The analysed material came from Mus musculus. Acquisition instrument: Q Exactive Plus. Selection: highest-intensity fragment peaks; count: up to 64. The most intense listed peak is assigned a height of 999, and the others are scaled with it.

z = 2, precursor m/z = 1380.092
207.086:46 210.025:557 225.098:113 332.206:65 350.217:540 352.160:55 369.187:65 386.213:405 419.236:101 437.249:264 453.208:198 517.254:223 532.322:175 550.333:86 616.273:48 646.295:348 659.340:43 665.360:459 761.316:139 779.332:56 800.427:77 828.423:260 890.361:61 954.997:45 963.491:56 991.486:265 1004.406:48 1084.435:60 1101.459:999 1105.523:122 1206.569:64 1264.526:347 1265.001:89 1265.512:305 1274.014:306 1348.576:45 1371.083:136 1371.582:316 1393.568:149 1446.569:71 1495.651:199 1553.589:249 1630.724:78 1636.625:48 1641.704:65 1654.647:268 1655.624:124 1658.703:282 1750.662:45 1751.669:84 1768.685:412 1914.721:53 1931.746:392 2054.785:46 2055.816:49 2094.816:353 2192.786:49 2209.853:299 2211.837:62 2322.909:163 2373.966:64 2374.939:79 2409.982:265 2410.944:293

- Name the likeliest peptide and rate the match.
  IVHSLDYYNTC[+57.0215]EYPNEDEMPNR - 99%

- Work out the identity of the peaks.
  int HS-H2O at 207.086; int HS at 225.098; b3-H2O at 332.206; b3 at 350.217; y3-NH3 at 369.187; y3 at 386.213; b4-H2O at 419.236; b4 at 437.249; int HSLD at 453.208; y4 at 517.254; b5-H2O at 532.322; b5 at 550.333; y5 at 646.295; b6 at 665.360; y6 at 761.316; a7 at 800.427; b7 at 828.423; y7 at 890.361; a8 at 963.491; b8 at 991.486; y8 at 1004.406; y9-NH3 at 1084.435; y9 at 1101.459; b9 at 1105.523; b10 at 1206.569; y10 at 1264.526; y20-H2O(2+) at 1265.001; y20-NH3(2+) at 1265.512; y20(2+) at 1274.014; b11-H2O at 1348.576; parent-H2O(2+) at 1371.083; parent-NH3(2+) at 1371.582; y11 at 1393.568; b12 at 1495.651; y12 at 1553.589; a13 at 1630.724; y13-H2O at 1636.625; b13-NH3 at 1641.704; y13 at 1654.647; y13 13C at 1655.624; b13 at 1658.703; y14-H2O at 1750.662; y14-NH3 at 1751.669; y14 at 1768.685; y15-NH3 at 1914.721; y15 at 1931.746; y16 at 2094.816; y17-NH3 at 2192.786; y17 at 2209.853; y18 at 2322.909; b19 at 2373.966; b19 13C at 2374.939; y19 at 2409.982

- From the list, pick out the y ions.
  y3, y4, y5, y6, y7, y8, y9, y10, y11, y12, y13, y14, y15, y16, y17, y18, y19 and y20.

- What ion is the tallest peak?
  Ion y9 is the peak at m/z 1101.459: the last 9 residues (PNEDEMPNR), charge 1+.